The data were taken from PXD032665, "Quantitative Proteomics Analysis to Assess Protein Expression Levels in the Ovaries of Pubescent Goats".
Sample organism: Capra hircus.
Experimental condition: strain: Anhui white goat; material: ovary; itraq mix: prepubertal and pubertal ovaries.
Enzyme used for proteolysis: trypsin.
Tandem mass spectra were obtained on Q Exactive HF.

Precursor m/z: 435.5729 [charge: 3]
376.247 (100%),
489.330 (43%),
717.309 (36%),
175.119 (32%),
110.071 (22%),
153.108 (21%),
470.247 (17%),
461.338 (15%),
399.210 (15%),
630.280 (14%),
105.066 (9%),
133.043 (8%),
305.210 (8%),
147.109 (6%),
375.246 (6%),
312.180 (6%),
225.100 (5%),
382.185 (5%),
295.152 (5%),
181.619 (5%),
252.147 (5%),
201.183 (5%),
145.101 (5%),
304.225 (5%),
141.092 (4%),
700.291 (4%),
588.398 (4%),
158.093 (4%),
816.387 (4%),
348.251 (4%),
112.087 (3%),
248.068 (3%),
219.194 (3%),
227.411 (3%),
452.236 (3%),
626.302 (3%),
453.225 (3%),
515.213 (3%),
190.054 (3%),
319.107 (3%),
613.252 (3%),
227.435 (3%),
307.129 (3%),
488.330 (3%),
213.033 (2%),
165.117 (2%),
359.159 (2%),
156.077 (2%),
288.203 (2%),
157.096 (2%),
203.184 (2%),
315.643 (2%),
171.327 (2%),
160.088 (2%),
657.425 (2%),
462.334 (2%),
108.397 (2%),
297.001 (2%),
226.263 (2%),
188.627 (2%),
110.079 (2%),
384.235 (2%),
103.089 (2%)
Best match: [iTRAQ8plex]-ALVSC[Carbamidomethyl]ASHR
Confidence in the match: near certain
Modified residues: an iTRAQ 8-plex tag on the N-terminus and carbamidomethylation on C5
Chemical formula: C47[13C]7H93N18[15N]O16S
Calculated monoisotopic mass: 1303.6974 Da
Mass error: -0.4 ppm
Matched intensity: 74%
Backbone bonds with an ion: 8 of 8
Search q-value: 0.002
Observed mass: 1303.697 Da
Termini: one end was not made by the enzyme
Assigned peaks:
376.247  b1
489.330  b2
717.309  y6
175.119  y1
110.071  immonium H
470.247  y4
461.338  a2
399.210  y3
630.280  y5
133.043  immonium C(cam)
312.180  y2
225.100  internal SH
382.185  y3-NH3
295.152  y2-NH3
700.291  y6-NH3
588.398  b3
158.093  y1-NH3
816.387  y7
348.251  a1
112.087  immonium R-NH3
248.068  internal SC[Carbamidomethyl]
452.236  y4-H2O
453.225  y4-NH3
319.107  internal SC[Carbamidomethyl]A
613.252  y5-NH3
307.129  y5-NH3 2+
359.159  y6 2+
315.643  y5 2+
657.425  b4-H2O